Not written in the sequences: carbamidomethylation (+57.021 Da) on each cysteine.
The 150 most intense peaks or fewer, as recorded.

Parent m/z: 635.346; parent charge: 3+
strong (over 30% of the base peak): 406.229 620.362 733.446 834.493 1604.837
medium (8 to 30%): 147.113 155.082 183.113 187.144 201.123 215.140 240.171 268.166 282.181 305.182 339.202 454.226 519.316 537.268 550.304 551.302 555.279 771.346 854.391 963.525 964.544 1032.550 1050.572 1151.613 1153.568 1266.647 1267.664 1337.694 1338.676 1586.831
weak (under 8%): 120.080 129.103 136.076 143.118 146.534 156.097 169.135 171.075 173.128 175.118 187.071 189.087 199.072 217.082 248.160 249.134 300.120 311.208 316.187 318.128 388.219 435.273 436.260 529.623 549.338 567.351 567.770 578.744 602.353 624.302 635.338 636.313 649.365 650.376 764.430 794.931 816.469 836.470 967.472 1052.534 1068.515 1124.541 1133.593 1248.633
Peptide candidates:
  ISVPGIADTSETITITGTK (confidence 0.99)
Calculated mass: 1903.0150 Da
Matched intensity: 79%
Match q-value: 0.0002
Measured neutral mass: 1903.016 Da
Residues whose order the peaks leave open: I1-S2, P4-I6
Assignments: 147.11 -> y1 +K, 248.16 -> y2 +T, 305.18 -> y3 +G, 406.23 -> y4 +T, 519.32 -> y5 +I, 620.36 -> y6 +T, 733.45 -> y7 +I, 834.49 -> y8 +T, 963.53 -> y9 +E, 1050.57 -> y10 +S, 1151.61 -> y11 +T, 1266.65 -> y12 +D, 1604.84 -> y16, 201.12 -> b2 +IS, 567.35 -> b6, 129.10 -> y1-H2O, 388.22 -> y4-H2O, 602.35 -> y6-H2O, 1032.55 -> y10-H2O, 1133.59 -> y11-H2O, 1248.63 -> y12-H2O, 1586.83 -> y16-H2O, 183.11 -> b2-H2O, 282.18 -> b3-H2O, 436.26 -> b5-H2O, 549.34 -> b6-H2O, 1052.53 -> b11-H2O, 1153.57 -> b12-H2O, 173.13 -> a2, 155.08 -> int PG, 171.08 -> int TS-H2O, 187.07 -> int AD, 187.14 -> int TI-CO, 189.09 -> int TS, 199.07 -> int DT-H2O, 215.14 -> int TI, 217.08 -> int DT, 268.17 -> int PGI, 300.12 -> int TSE-H2O, 316.19 -> int TIT, 318.13 -> int TSE, 339.20 -> int PGIA, 454.23 -> int PGIAD, 555.28 -> int PGIADT

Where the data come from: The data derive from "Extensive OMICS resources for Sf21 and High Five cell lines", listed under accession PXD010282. Species listed for the study: Spodoptera frugiperda and Trichoplusia ni. Sample conditions: strain: High Five; material: cells; extract: tryptic peptides, high pH reversed-phase prefractionated; method: MaxQuant Andromeda peak list, HCD FTMS. The protein sample was treated with trypsin for digestion. Fragments with a clear isotope pattern were recalculated as singly charged ions.